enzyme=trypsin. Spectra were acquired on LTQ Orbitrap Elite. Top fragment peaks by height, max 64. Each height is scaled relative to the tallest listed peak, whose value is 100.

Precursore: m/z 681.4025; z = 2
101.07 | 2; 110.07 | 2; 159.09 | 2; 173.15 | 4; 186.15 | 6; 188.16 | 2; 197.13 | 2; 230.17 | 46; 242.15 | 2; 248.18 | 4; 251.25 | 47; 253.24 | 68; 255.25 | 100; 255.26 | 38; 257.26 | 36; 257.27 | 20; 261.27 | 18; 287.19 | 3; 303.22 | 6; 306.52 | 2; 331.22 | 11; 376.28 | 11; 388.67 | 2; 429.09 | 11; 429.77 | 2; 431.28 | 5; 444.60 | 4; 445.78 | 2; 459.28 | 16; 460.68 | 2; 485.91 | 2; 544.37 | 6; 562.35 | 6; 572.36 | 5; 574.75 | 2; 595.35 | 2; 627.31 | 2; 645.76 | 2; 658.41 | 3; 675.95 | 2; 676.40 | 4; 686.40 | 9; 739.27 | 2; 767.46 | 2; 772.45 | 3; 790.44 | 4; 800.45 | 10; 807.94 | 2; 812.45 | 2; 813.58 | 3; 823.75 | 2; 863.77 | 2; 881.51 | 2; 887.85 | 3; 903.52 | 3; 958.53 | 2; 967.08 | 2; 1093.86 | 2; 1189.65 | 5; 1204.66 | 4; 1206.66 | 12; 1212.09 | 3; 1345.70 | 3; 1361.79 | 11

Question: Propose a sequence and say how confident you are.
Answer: [TMT6plex]-TQLNNWK[TMT6plex], almost certain

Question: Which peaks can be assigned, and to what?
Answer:
101.07: Imm-Q
159.09: Imm-W
230.17: whole tag
303.22: a1
331.22: b1
376.28: y1
431.28: a2
459.28: b2
544.37: a3
562.35: y2
572.36: b3
658.41: a4
676.40: y3
686.40: b4
772.45: a5
790.44: y4
800.45: b5
903.52: y5
1361.79: parent

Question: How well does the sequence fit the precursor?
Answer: From the calculated m/z, 681.4007, an error of +2.6 ppm follows.

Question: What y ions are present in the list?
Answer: y1, y2, y3, y4 and y5.

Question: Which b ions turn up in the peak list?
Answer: b1, b2, b3, b4 and b5.

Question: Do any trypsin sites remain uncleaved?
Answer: Count: 0.